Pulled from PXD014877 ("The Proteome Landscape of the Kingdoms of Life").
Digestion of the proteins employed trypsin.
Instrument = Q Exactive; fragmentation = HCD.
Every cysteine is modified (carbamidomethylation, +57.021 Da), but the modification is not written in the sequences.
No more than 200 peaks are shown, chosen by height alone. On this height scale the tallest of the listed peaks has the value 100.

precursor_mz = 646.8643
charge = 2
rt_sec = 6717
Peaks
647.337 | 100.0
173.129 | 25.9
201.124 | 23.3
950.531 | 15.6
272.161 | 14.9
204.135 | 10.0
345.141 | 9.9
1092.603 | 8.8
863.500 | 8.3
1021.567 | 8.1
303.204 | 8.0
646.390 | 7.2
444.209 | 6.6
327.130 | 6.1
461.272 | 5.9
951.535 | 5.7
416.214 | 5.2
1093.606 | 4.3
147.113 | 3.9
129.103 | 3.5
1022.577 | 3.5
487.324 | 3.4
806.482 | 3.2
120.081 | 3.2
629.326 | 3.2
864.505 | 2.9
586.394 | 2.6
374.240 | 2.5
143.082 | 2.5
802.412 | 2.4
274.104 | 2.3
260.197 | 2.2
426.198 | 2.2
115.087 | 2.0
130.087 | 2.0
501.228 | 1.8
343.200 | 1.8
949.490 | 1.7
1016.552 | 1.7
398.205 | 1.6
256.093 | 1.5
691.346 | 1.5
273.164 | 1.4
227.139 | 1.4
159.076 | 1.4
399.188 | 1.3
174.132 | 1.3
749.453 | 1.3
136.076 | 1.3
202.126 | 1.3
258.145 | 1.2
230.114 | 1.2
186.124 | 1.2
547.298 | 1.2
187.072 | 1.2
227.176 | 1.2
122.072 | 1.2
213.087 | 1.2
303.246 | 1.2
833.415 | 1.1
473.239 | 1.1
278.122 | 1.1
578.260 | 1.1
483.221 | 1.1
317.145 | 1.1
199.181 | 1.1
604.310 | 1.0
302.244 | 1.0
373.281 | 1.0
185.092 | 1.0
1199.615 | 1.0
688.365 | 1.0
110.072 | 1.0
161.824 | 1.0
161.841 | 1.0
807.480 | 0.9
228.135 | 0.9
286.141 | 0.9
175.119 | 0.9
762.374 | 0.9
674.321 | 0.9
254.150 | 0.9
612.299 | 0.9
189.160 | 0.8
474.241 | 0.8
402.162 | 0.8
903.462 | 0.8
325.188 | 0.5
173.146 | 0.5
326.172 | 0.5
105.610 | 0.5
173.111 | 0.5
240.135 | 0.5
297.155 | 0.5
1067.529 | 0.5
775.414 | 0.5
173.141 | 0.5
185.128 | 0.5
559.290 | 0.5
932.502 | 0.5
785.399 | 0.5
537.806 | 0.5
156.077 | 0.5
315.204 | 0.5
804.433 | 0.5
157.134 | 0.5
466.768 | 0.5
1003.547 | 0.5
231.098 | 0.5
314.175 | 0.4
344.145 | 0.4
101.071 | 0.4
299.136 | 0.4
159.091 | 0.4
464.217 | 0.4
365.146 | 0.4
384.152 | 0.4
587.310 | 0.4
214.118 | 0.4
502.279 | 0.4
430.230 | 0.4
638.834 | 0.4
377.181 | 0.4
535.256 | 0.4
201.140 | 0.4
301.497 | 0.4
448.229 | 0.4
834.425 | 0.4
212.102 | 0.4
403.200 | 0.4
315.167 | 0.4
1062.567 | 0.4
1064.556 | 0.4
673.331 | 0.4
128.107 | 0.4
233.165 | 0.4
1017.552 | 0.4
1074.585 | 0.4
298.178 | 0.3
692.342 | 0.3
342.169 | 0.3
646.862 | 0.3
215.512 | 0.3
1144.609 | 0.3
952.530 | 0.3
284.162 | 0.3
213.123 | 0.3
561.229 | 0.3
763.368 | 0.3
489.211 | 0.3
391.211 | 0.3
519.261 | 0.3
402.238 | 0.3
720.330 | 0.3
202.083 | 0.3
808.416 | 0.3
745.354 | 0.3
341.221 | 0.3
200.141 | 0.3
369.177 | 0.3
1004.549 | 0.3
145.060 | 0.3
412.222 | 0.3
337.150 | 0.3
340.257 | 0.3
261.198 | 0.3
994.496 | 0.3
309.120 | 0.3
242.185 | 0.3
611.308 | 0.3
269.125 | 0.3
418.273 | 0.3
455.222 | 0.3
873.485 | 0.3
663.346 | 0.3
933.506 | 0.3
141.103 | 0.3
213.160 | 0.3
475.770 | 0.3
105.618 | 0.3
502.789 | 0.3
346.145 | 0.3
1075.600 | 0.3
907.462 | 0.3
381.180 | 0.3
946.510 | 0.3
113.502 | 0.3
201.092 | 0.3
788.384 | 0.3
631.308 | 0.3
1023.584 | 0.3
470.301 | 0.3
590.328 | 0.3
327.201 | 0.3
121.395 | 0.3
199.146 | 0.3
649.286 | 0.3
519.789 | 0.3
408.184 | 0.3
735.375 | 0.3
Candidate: SLAASGGYVNIIK
ID confidence: 0.99
Chemical formula: C58H97N15O18 | Monoisotopic mass: 1291.7136 Da | Precursor mass error: +0.3 ppm | Matched intensity: 41% | Cleavages seen: 11 of 12
Marked peaks:
115.087,int(AA-CO)
129.103,y1-H2O
130.087,y1-NH3
136.076,imm Y
143.082,int(AA)
145.060,int(SG)
147.113,y1
157.134,int(LA-CO)
159.076,int(AS)
173.129,a2
174.132,a2 M+1
185.128,int(LA)
186.124,int(VN-CO)
199.181,int(II-CO)
200.141,int(NI-CO)
201.124,b2
202.083,int(SGG)
202.126,b2 M+1
212.102,int(AAS-H2O)
214.118,int(VN)
227.176,int(II)
228.135,int(NI)
230.114,int(AAS)
242.185,y2-H2O
254.150,b3-H2O
260.197,y2
261.198,y2 M+1
272.161,b3
273.164,b3 M+1
315.204,a4
325.188,b4-H2O
327.201,int(VNI)
341.221,int(NII)
343.200,b4
365.146,int(SGGY)
373.281,y3
377.181,int(YVN)
402.238,a5
412.222,b5-H2O
430.230,b5
466.768,y9-H2O++
470.301,y4-NH3
475.770,y9++
487.324,y4
502.279,y10-H2O++
537.806,y11-H2O++
586.394,y5
646.862,precursor++
749.453,y6
806.482,y7
807.480,y7 M+1
863.500,y8
864.505,y8 M+1
950.531,y9
951.535,y9 M+1
1021.567,y10
1022.577,y10 M+1
1023.584,y10 M+2
1074.585,y11-H2O
1092.603,y11
1093.606,y11 M+1